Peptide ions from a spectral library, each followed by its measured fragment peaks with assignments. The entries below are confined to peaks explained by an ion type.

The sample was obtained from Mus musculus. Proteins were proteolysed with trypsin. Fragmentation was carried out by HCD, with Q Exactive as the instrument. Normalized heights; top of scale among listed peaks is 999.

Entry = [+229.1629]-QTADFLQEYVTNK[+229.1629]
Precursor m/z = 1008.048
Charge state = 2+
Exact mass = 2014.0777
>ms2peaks
1) 120.081|40 imm(F)
2) 136.076|49 imm(Y)
3) 230.170|999 tag ion
4) 242.150|19 int LQ
5) 258.109|28 int QE
6) 288.119|16 int TAD
7) 330.234|172 a1
8) 358.229|330 b1
9) 376.276|241 y1
10) 431.282|58 a2
11) 441.266|27 b2-H2O
12) 459.277|151 b2
13) 473.293|38 y2-NH3
14) 490.320|152 y2
15) 502.319|40 a3
16) 530.314|86 b3
17) 573.356|36 y3-H2O
18) 591.367|239 y3
19) 627.328|19 b4-H2O
20) 645.341|571 b4
21) 690.434|113 y4
22) 764.414|46 a5
23) 792.409|166 b5
24) 853.499|97 y5
25) 877.499|35 a6
26) 905.494|107 b6
27) 982.539|45 y6
28) 999.047|23 precursor-H2O++
29) 999.539|41 precursor-NH3++
30) 1033.554|69 b7
31) 1093.576|22 y7-NH3
32) 1110.597|33 y7
33) 1162.596|57 b8
34) 1223.691|31 y8
35) 1325.659|40 b9
36) 1370.750|34 y9
37) 1371.757|43 y9 iso1
$$$$
Match probability: 99%

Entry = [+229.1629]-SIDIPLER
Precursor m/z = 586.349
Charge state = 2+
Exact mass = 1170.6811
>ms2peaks
1) 102.056|34 imm(E)
2) 112.087|43 imm(R-NH3)
3) 157.109|35 y1-H2O
4) 158.093|89 y1-NH3
5) 175.119|650 y1
6) 183.150|116 int IP-CO
7) 211.144|105 int IP
8) 230.171|337 tag ion
9) 287.135|54 y2-NH3
10) 289.208|67 a1
11) 304.163|27 y2
12) 317.203|160 b1
13) 340.187|87 int PLE
14) 402.292|63 a2
15) 412.277|26 b2-H2O
16) 417.246|19 y3
17) 430.287|79 b2
18) 453.272|19 int IPLE
19) 497.272|105 y4-NH3
20) 514.299|164 y4
21) 527.303|20 b3-H2O
22) 545.314|999 b3
23) 577.343|20 precursor-H2O++
24) 609.374|21 y5-H2O
25) 610.354|30 y5-NH3
26) 627.383|692 y5
27) 630.402|33 a4
28) 658.398|361 b4
29) 742.411|33 y6
30) 755.451|45 b5
31) 868.535|38 b6
$$$$
Match probability: 99%

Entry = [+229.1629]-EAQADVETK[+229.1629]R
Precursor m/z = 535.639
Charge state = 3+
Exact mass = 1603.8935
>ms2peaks
1) 102.055|123 imm(E)
2) 112.087|70 imm(R-NH3)
3) 175.119|476 y1
4) 230.170|842 tag ion
5) 317.218|190 y3++
6) 331.219|209 a1
7) 359.212|315 b1
8) 430.250|224 b2
9) 431.272|999 y5++
10) 530.313|71 a3
11) 558.308|365 b3
12) 616.396|91 y3-NH3
13) 623.851|116 y9++
14) 624.352|144 y9++ iso1
15) 629.345|124 b4
16) 744.372|671 b5
$$$$
Match probability: 99%

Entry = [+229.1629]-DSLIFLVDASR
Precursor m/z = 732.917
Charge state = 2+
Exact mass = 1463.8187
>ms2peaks
1) 112.087|76 imm(R-NH3)
2) 120.081|216 imm(F)
3) 157.108|25 y1-H2O
4) 158.092|210 y1-NH3
5) 159.076|37 int AS
6) 175.119|518 y1
7) 215.103|34 int VD
8) 230.170|236 tag ion
9) 233.165|63 int IF-CO
10) 245.124|117 y2-NH3
11) 261.160|85 int IF
12) 262.151|45 y2
13) 314.208|25 int SLI
14) 315.177|121 y3-H2O
15) 316.161|53 y3-NH3
16) 328.187|36 int LVD
17) 333.188|999 y3
18) 345.197|339 b1
19) 374.244|34 int LIF
20) 404.234|131 a2
21) 414.218|36 b2-H2O
22) 431.188|51 y4-NH3
23) 432.229|360 b2
24) 448.214|60 y4
25) 517.318|202 a3
26) 527.303|76 b3-H2O
27) 545.313|536 b3
28) 547.284|34 y5
29) 630.402|82 a4
30) 658.397|592 b4
31) 660.367|43 y6
32) 723.911|25 precursor-H2O++
33) 724.412|26 precursor-H2O++ iso1
34) 777.472|48 a5
35) 805.466|446 b5
36) 890.557|23 a6
37) 918.549|195 b6
38) 920.516|91 y8
39) 1017.621|28 b7
40) 1033.602|42 y9
41) 1120.637|128 y10
42) 1132.646|74 b8
$$$$
Match probability: 99%